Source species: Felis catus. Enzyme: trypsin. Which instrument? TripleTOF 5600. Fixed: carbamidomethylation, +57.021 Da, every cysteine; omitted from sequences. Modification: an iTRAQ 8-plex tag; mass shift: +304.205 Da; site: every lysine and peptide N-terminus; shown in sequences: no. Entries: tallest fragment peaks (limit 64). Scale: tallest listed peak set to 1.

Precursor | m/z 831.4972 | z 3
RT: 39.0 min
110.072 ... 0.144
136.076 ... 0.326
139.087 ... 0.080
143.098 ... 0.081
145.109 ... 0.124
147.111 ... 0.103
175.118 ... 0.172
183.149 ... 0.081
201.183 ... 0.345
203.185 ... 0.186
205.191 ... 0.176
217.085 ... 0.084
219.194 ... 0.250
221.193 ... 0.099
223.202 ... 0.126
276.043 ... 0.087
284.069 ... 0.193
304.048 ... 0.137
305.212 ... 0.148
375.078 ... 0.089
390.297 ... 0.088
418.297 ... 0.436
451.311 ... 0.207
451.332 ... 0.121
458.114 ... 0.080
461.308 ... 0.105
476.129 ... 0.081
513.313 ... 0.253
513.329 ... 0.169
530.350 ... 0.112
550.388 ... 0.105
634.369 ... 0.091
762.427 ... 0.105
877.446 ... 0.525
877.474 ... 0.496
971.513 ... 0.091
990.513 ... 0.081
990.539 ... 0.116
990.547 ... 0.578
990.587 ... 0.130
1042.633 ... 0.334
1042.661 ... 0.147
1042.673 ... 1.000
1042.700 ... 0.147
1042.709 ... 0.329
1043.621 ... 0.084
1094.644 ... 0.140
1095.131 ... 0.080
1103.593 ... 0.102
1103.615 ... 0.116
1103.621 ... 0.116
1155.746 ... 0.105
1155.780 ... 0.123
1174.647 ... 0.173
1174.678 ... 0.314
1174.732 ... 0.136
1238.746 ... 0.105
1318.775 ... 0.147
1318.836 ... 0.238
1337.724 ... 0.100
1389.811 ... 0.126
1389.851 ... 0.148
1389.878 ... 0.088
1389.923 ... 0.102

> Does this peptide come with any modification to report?
No.

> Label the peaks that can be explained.
y1	175.118
y4	513.313
y6	1042.673
y7	1155.746
y9	1389.851
b1	418.297
b3	634.369
b4	762.427
b5	877.446
b6	990.539
b7	1103.621
b8	1174.647
b9	1337.724
b12^2	990.587
y6-NH3^2	513.329
a1	390.297
immonium Y	136.076
cleaved tag	305.212

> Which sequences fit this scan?
LSEQDLLAYLPKPLQR - 99%

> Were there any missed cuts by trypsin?
It has none.

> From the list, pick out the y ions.
y1, y4, y6, y7 and y9.